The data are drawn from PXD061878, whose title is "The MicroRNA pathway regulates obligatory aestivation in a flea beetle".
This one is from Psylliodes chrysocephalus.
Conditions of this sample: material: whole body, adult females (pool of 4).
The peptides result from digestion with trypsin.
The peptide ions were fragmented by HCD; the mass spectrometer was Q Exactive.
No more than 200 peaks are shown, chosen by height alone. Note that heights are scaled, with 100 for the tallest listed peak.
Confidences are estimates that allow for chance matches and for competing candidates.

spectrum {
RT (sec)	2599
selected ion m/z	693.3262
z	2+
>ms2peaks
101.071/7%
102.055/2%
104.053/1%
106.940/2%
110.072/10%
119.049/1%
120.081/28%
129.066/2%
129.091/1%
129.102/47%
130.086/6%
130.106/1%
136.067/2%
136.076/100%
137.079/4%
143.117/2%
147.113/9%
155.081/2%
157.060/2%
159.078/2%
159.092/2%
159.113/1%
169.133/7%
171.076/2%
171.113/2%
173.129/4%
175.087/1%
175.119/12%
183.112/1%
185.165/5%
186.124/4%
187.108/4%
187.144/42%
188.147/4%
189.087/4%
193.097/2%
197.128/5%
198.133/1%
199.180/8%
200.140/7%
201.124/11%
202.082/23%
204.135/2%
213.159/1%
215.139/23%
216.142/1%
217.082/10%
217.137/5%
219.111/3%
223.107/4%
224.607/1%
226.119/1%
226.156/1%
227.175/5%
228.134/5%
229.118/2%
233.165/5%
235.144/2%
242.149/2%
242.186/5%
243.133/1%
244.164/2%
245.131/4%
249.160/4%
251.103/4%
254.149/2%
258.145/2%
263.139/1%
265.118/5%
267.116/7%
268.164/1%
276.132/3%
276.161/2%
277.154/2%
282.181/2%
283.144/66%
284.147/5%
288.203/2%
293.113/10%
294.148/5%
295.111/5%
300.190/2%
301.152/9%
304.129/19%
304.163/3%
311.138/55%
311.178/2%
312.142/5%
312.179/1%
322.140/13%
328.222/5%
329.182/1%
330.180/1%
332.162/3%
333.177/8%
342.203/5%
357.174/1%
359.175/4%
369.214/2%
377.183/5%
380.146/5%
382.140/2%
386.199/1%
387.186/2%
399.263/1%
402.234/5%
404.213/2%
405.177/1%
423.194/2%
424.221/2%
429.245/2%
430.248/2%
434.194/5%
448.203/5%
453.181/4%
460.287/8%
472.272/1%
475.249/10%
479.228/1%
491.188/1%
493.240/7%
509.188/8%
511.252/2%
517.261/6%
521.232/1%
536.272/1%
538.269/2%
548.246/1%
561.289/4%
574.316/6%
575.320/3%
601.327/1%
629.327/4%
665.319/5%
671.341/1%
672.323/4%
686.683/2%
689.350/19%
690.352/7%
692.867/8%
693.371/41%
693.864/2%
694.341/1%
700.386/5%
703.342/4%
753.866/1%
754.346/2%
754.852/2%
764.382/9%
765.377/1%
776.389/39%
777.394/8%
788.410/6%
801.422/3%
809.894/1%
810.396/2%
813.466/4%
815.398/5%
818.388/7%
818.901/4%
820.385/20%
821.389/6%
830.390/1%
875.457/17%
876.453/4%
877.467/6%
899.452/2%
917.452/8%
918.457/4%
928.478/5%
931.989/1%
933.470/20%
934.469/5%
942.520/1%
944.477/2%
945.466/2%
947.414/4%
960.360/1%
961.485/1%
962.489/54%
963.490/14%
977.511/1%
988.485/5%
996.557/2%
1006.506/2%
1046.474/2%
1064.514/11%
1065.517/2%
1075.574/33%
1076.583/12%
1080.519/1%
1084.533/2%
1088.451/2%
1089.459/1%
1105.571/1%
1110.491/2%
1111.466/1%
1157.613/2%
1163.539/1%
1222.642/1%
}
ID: ASYMLMDVAQEK
Match confidence: 99%
Alternative assignments: n/a
Calculated monoisotopic mass: 1384.6367 Da | Error: +0.8 ppm | Backbone bonds with an ion: 10 of 11 | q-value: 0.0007
Interpreted peaks:
- imm(Q), 101.071
- imm(E), 102.055
- imm(M), 104.053
- y1-18, 129.102
- y1-17, 130.086
- y1-18 iso1, 130.106
- imm(Y), 136.076
- imm(Y) iso1, 137.079
- y1, 147.113
- b2, 159.078
- y2-18, 258.145
- y2, 276.161
- a3, 294.148
- b3-18, 304.129
- b3, 322.140
- y3-18, 386.199
- y3-17, 387.186
- y3, 404.213
- b4, 453.181
- y4, 475.249
- y5, 574.316
- y5 iso1, 575.320
- y6-18, 671.341
- y6-17, 672.323
- y6, 689.350
- y6 iso1, 690.352
- y7, 820.385
- y7 iso1, 821.389
- y8, 933.470
- y8 iso1, 934.469
- y9, 1064.514
- y9 iso1, 1065.517
- b10, 1110.491